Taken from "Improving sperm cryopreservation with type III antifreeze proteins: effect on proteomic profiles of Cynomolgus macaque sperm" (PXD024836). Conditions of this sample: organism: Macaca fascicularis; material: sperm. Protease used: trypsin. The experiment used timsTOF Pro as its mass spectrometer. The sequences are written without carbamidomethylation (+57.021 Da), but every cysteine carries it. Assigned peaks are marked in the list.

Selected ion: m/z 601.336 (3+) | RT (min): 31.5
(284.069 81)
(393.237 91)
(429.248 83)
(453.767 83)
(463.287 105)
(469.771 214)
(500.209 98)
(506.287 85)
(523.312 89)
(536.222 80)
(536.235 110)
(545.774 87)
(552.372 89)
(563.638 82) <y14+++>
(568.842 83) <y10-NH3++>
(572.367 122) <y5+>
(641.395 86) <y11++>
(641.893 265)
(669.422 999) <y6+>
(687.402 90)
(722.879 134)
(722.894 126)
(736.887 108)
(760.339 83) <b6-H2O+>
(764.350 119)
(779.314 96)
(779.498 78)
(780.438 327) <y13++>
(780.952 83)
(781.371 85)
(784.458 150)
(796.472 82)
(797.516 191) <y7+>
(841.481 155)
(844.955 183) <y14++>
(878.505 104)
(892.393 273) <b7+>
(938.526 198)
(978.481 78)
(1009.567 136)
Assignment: LEYDKENIKPQILAK
How sure: 99%
Mods: none
Matched intensity: 42%
Bonds covered: 7 of 14
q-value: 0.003
Termini: one end was not made by the enzyme